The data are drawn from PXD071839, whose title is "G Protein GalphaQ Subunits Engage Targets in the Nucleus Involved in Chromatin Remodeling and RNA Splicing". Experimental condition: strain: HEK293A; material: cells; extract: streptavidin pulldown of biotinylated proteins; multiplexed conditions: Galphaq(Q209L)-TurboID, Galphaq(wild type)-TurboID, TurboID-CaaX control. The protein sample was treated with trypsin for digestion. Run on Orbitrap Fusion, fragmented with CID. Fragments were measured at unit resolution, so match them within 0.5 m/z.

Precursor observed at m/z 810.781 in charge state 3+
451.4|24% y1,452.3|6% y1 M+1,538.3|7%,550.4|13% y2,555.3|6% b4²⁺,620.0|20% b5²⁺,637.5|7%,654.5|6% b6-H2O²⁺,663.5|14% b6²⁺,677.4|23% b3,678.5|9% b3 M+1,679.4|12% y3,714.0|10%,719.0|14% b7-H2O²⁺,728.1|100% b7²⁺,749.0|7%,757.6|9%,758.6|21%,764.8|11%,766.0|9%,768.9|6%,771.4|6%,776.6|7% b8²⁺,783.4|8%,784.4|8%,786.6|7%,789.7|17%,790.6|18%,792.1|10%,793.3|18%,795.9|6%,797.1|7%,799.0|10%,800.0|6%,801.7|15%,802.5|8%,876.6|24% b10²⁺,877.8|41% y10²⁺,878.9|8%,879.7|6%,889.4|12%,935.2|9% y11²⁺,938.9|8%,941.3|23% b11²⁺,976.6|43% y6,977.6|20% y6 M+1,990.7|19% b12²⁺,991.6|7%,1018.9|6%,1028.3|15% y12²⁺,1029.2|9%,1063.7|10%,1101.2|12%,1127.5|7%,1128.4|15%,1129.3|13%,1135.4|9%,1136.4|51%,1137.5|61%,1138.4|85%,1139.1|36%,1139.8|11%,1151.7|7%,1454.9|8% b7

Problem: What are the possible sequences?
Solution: [TMTpro]-AWDK[TMTpro]ESEPAEEVK[TMTpro]
Est. probability: 99%